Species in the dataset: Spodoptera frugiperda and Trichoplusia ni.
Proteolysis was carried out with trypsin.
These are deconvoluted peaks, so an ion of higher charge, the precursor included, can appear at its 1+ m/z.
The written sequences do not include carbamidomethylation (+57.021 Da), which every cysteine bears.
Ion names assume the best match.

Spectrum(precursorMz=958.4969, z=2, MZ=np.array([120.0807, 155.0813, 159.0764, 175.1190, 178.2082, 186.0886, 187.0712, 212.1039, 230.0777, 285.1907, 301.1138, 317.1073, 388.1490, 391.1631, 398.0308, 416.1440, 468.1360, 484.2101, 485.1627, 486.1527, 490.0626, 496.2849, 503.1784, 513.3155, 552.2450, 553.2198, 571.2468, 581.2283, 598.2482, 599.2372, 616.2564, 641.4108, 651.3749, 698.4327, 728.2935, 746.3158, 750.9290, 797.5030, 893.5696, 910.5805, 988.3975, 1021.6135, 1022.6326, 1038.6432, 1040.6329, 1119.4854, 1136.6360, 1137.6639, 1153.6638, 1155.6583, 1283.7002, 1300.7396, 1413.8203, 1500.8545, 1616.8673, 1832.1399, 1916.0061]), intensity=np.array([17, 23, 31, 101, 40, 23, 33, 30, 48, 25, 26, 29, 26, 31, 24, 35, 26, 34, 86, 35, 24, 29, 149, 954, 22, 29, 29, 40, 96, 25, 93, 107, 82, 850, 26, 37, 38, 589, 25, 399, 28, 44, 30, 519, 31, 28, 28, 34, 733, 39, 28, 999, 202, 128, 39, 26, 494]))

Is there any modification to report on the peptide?
No.

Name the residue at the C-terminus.
That is arginine (R).

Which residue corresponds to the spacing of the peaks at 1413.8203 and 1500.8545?
The interval measures 87.0342 and matches serine (S), residue mass 87.0320.

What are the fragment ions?
175.1190,y1
513.3155,y4
641.4108,y5
698.4327,y6
797.5030,y7
910.5805,y8
1038.6432,y9
1153.6638,y10
1300.7396,y11
1413.8203,y12
1500.8545,y13
750.9290,y13++
187.0712,b2
301.1138,b3
416.1440,b4
503.1784,b5
616.2564,b6
1119.4854,b10
496.2849,y4-NH3
1021.6135,y9-NH3
1136.6360,y10-NH3
1283.7002,y11-NH3
485.1627,b5-H2O
486.1527,b5-NH3
598.2482,b6-H2O
599.2372,b6-NH3
988.3975,b9-H2O
159.0764,a2
388.1490,a4
186.0886,int(AN)
230.0777,int(ND)
285.1907,int(VGK)
317.1073,int(NDS)
391.1631,int(FDQ)
120.0807,immonium F

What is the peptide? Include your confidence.
* DANDSLFDQLVGKPQLR, confident